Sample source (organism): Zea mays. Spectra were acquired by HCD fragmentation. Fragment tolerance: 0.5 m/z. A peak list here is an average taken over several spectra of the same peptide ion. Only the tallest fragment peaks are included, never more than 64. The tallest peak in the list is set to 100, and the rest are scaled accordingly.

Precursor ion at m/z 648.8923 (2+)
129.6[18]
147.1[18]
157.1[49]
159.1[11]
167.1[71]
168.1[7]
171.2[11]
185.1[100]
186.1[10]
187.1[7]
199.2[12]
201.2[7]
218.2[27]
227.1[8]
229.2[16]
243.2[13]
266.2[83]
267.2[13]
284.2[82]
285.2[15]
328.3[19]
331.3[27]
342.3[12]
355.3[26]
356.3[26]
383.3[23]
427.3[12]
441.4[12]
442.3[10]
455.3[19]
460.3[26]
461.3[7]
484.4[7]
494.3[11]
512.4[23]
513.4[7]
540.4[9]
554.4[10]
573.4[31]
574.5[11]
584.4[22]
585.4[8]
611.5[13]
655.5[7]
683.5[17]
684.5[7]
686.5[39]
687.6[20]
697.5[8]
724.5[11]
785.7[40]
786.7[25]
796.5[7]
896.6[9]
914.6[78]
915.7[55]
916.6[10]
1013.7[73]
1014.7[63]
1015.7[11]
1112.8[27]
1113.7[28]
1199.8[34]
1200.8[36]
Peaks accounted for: y1 = 147.1, a2 = 157.1, b2-H2O = 167.1, b2 = 185.1, y2-NH3 = 201.2, y2 = 218.2, b3-H2O = 266.2, b3 = 284.2, y3 = 331.3, a4 = 355.3, b4 = 383.3, y4 = 460.3, y4 13C = 461.3, a5 = 484.4, b5-H2O = 494.3, b5 = 512.4, b5 13C = 513.4, y5 = 573.4, y5 13C = 574.5, b6 = 611.5, y6 = 686.5, y6 13C = 687.6, b7 = 724.5, y7 = 785.7, y7 13C = 786.7, y8-H2O = 896.6, y8 = 914.6, y8 13C = 915.7, y9 = 1013.7, y10 = 1112.8, y11 = 1199.8
Candidate sequences: {"PSVVEVLLEIAK": 0.99}
Modified residues: none; Chemical formula: C60H105N13O18; Matched intensity: 68%